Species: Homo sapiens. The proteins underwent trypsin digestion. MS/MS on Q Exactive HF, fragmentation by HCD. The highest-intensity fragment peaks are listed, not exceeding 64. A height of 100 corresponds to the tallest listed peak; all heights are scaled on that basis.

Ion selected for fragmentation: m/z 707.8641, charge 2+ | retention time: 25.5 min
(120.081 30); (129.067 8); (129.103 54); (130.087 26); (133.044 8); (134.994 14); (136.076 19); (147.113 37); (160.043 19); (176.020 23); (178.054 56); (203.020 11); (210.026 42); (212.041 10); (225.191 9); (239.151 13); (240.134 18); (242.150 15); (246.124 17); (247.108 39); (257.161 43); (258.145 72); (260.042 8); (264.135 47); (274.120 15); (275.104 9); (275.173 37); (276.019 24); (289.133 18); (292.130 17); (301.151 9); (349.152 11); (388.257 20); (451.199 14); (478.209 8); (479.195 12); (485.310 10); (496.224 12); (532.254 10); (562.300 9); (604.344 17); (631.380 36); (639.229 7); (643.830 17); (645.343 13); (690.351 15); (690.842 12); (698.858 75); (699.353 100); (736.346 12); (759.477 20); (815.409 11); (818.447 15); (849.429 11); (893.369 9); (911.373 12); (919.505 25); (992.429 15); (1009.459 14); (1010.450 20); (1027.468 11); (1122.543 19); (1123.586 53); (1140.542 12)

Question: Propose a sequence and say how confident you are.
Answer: QYGFC(+57.02)KGSVIQK
Chance of being right: 99%
Also possible: none found

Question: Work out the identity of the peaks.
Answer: 120.081 Imm-F; 129.103 y1-H2O; 130.087 y1-NH3; 133.044 Imm-C(cam); 136.076 Imm-Y; 147.113 y1; 242.150 int. IQ; 257.161 y2-H2O; 258.145 y2-NH3; 264.135 a2; 274.120 b2-H2O; 275.104 b2-NH3; 275.173 y2; 289.133 int. C(+57.02)K; 292.130 b2; 349.152 b3; 388.257 y3; 478.209 b4-H2O; 479.195 b4-NH3; 496.224 b4; 562.300 y10++; 631.380 y6; 639.229 b5-NH3; 643.830 y11++; 698.858 precursor-H2O++; 699.353 precursor-NH3++; 759.477 y7; 911.373 b8-NH3; 919.505 y8; 1009.459 b9-H2O; 1010.450 b9-NH3; 1027.468 b9; 1122.543 b10-H2O; 1123.586 y10; 1140.542 b10

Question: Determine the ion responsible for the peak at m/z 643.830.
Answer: The ion y11++ gives the peak at m/z 643.830; it corresponds to the last 11 residues (YGFCKGSVIQK), charge 2+.

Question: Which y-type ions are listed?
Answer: y1, y2, y3, y6, y7, y8, y10 and y11.

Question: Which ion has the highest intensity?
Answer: Ion: precursor-NH3++. m/z: 699.353. Corresponds to the whole peptide after loss of ammonia.